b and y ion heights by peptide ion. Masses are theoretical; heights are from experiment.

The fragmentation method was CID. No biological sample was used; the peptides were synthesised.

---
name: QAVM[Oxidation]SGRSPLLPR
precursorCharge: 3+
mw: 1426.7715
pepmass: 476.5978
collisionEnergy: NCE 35
peak_mz: [175.12,193.13,200.10,272.17,298.20,299.17,341.72,385.26,417.20,419.77,446.21,448.28,491.79,498.34,522.27,533.24,565.31,578.81,590.26,595.39,614.85,627.34,650.36,682.42,746.36,833.39,838.53,930.45]
i: [3,1,4,12,32,2,6,14,4,7,4,68,100,11,2,3,60,49,4,21,36,2,7,7,1,1,1,1]
annotation: ["y1","y3++","b2","y2","y5++","b3","y6++","y3","b8++","y7++","b4","y8++","y9++","y4","b10++","b5","y10++","b11++","b6","y5","y11++","b12++","y12++","y6","b7","b8","y7","b9"]

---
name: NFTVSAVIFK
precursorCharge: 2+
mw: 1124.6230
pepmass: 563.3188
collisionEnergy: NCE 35
peak_mz: [262.12,294.18,363.17,382.24,407.27,462.23,506.30,506.33,549.27,577.37,620.30,664.40,719.37,763.47,832.46,864.52,979.52,1011.59]
i: [32,6,18,2,10,25,17,17,19,11,1,38,6,42,3,100,5,1]
annotation: ["b2","y2","b3","y7++","y3","b4","y9++","y4","b5","y5","b6","y6","b7","y7","b8","y8","b9","y9"]

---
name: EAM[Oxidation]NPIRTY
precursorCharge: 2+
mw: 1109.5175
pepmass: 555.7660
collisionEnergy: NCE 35
peak_mz: [182.08,201.09,283.13,325.19,348.12,382.21,414.71,439.23,455.73,462.17,465.23,491.24,559.22,649.37,672.30,763.41,828.40,910.45,929.45,981.48]
i: [18,1,97,1,6,2,7,99,21,9,27,2,1,100,11,36,54,5,9,1]
annotation: ["y1","b2","y2","y5++","b3","y6++","b7++","y3","y7++","b4","b8++","y8++","b5","y5","b6","y6","b7","y7","b8","y8"]

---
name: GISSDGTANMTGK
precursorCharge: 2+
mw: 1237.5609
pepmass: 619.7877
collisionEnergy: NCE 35
peak_mz: [204.13,258.14,305.18,311.15,345.18,390.19,436.22,447.70,460.20,491.22,517.23,534.73,550.27,591.28,689.31,722.35,779.37,803.35,894.40,934.39,981.43,1035.44,1068.46,1092.46]
i: [4,5,12,1,1,1,9,2,15,5,10,100,11,1,4,10,48,3,26,7,20,6,24,2]
annotation: ["y2","b3","y3","y6++","b4","y8++","y4","y9++","b5","y10++","b6","y11++","y5","y12++","b8","y7","y8","b9","y9","b10","y10","b11","y11","b12"]

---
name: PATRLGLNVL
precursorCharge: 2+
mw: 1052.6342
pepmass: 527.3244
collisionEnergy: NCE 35
peak_mz: [169.10,231.17,270.14,270.17,298.68,345.21,355.22,392.76,412.24,426.25,443.28,458.30,461.78,478.80,515.32,539.33,596.35,628.40,709.44,784.50,823.48,885.55,922.55,956.59]
i: [2,4,1,1,1,2,3,1,100,7,1,1,96,1,1,5,4,2,17,2,21,10,5,2]
annotation: ["b2","y2","b3","b5++","b6++","y3","b7++","y7++","b8++","b4","y8++","y4","b9++","y9++","y5","b5","b6","y6","b7","y7","b8","y8","b9","y9"]

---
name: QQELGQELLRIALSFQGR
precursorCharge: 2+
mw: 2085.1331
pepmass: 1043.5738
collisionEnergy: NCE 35
peak_mz: [360.20,386.17,499.25,507.27,524.31,556.27,594.30,598.33,637.39,654.87,684.33,690.39,701.91,707.38,765.94,778.42,790.44,794.45,813.37,850.99,863.98,891.50,915.52,926.46,928.01,956.52,979.54,1039.54,1047.61,1160.69,1195.64,1273.77,1308.73,1379.76,1402.82,1492.85,1530.88,1579.88,1587.90,1700.98,1726.95,1830.02,1855.01,1912.03,1958.08]
i: [2,2,1,6,3,3,11,1,16,2,2,4,4,10,5,22,2,9,4,100,3,22,19,6,4,12,13,1,1,9,7,12,4,5,1,7,1,3,2,2,3,1,1,8,1]
annotation: ["y3","b3","b4","y4","y9++","b5","y5","b10++","y11++","b11++","b6","b12++","y12++","y6","y13++","y7","b14++","y14++","b7","y15++","b15++","y8","y16++","b8","b16++","b17++","y17++","b9","y9","y10","b10","y11","b11","b12","y12","b13","y13","b14","y14","y15","b15","y16","b16","b17","y17"]

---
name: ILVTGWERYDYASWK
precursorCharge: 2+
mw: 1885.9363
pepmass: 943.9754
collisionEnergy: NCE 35
peak_mz: [326.24,333.19,420.22,427.29,466.71,478.27,484.31,491.26,544.76,559.80,617.32,654.32,670.39,698.85,702.32,730.83,734.37,769.35,777.88,781.36,799.43,830.89,870.92,887.43,932.41,955.54,1088.52,1118.60,1217.56,1233.63,1396.69,1403.64,1460.66,1467.73,1554.76,1561.71,1660.78,1740.84,1773.86]
i: [1,11,15,1,1,1,1,9,1,1,2,61,2,2,2,4,2,11,2,25,3,37,3,14,8,6,17,6,8,100,19,5,11,37,35,12,5,18,1]
annotation: ["b3","y2","y3","b4","y7++","b8++","b5","y4","y8++","b9++","b10++","y5","b6","b11++","y10++","y11++","b12++","y6","b13++","y12++","b7","y13++","b14++","y14++","y7","b8","y8","b9","y9","b10","b11","y10","y11","b12","b13","y12","y13","b14","y14"]

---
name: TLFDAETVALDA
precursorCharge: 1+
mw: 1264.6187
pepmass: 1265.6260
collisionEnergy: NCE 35
peak_mz: [362.21,477.23,548.27,589.32,677.31,718.36,778.36,789.40,877.43,904.43,948.47,1051.49,1061.55,1164.58,1176.58]
i: [1,3,3,5,17,4,17,1,92,3,72,2,80,1,100]
annotation: ["b3","b4","b5","y6","b6","y7","b7","y8","b8","y9","b9","y10","b10","y11","b11"]

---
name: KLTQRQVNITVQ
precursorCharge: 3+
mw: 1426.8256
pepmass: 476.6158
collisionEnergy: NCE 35
peak_mz: [147.08,236.15,242.19,246.14,314.20,343.23,347.19,378.23,427.76,460.28,471.29,479.28,484.79,541.33,543.31,574.32,591.85,593.83,627.39,641.39,650.37,673.39,755.45,854.52,968.56,1081.65]
i: [7,1,1,2,1,1,1,1,2,1,1,1,1,4,1,1,9,1,2,100,2,1,1,1,1,1]
annotation: ["y1","b4++","b2","y2","b5++","b3","y3","b6++","b7++","y4","b4","y8++","b8++","b9++","y9++","y5","b10++","y10++","b5","b11++","y11++","y6","b6","b7","b8","b9"]

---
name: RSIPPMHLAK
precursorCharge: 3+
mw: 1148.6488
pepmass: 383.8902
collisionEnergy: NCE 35
peak_mz: [122.57,147.11,166.12,179.12,218.15,227.64,234.65,244.14,276.17,300.17,331.23,348.70,357.22,397.22,410.22,454.28,466.76,468.29,502.28,551.33,599.33,682.37,696.39,793.44,819.43]
i: [1,9,1,1,3,31,14,3,14,1,12,5,100,36,15,6,21,32,31,1,17,10,28,2,1]
annotation: ["b2++","y1","y3++","b3++","y2","b4++","y4++","b2","b5++","y5++","y3","y6++","b3","y7++","b7++","b4","b8++","y4","b9++","b5","y5","b6","y6","y7","b7"]

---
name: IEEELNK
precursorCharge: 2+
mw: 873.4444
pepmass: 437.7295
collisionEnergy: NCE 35
peak_mz: [147.11,243.13,261.16,372.18,374.24,381.19,501.22,503.28,614.30,632.33,728.35,761.37]
i: [1,39,3,4,4,1,3,6,5,100,1,24]
annotation: ["y1","b2","y2","b3","y3","y6++","b4","y4","b5","y5","b6","y6"]

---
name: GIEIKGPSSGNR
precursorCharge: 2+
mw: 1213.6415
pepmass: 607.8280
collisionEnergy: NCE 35
peak_mz: [171.11,175.12,289.16,299.68,300.16,309.15,337.66,346.18,348.21,401.71,413.24,433.22,435.24,458.25,463.75,520.25,522.78,541.33,598.36,617.30,674.32,695.41,782.44,802.42,869.47,915.50,926.49,1040.54,1044.54,1157.63]
i: [1,1,1,1,24,1,1,1,1,8,12,2,1,21,1,2,9,5,35,17,100,1,1,26,1,4,1,2,1,1]
annotation: ["b2","y1","y2","b6++","b3","y6++","y7++","y3","b7++","y8++","b4","y4","b9++","y9++","b10++","y5","y10++","b5","b6","y6","y7","b7","b8","y8","b9","y9","b10","b11","y10","y11"]